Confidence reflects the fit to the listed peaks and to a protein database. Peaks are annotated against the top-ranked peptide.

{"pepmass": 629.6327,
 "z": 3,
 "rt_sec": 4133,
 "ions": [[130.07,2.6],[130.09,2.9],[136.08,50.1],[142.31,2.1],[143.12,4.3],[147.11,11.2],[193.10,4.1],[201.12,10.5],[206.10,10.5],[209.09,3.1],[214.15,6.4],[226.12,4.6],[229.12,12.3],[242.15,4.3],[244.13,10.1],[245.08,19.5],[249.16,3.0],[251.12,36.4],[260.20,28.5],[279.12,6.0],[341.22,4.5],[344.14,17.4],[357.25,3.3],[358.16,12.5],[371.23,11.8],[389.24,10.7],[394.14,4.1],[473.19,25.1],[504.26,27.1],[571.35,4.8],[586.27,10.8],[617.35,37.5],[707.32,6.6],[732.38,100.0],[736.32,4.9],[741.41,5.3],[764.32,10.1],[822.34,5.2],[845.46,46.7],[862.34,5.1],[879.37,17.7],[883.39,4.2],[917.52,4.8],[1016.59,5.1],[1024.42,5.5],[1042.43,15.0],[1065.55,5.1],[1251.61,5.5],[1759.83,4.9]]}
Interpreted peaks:
- 130.09: y(1)-NH3
- 136.08: immonium Y
- 147.11: y(1)
- 201.12: int(ID-CO)
- 229.12: int(ID)
- 244.13: int(DK)
- 245.08: int(DE)
- 251.12: a(2)
- 260.20: y(2)
- 279.12: b(2)
- 344.14: int(DLD)
- 358.16: int(LDE)
- 371.23: y(3)-H2O
- 389.24: y(3)
- 394.14: b(3)
- 473.19: int(DLDE)
- 504.26: y(4)
- 617.35: y(5)
- 707.32: b(6)
- 732.38: y(6)
- 822.34: b(7)
- 845.46: y(7)
- 862.34: b(8)-NH3
- 879.37: b(8)
- 1024.42: b(9)-H2O
- 1042.43: b(9)
- 1065.55: y(9)
- 1251.61: y(11)
Assignment: MFDKNADGYIDLDELK
Certainty: almost certain
Runners-up: nothing close
Calculated mass: 1885.8768 Da; Error: -0.3 ppm; Share of listed intensity explained: 84%; Bond coverage: 13 of 15; Protein's organism: Mus musculus; Observed mass: 1885.876 Da

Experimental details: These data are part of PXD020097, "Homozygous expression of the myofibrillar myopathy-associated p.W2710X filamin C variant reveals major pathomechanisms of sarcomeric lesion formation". Sample from Mus musculus. Sample details: material: soleus muscle fiber sarcoplasm, laser-microdissected; extract: tryptic digest. The peptides come from proteins digested with trypsin. Instrument of acquisition: Q Exactive.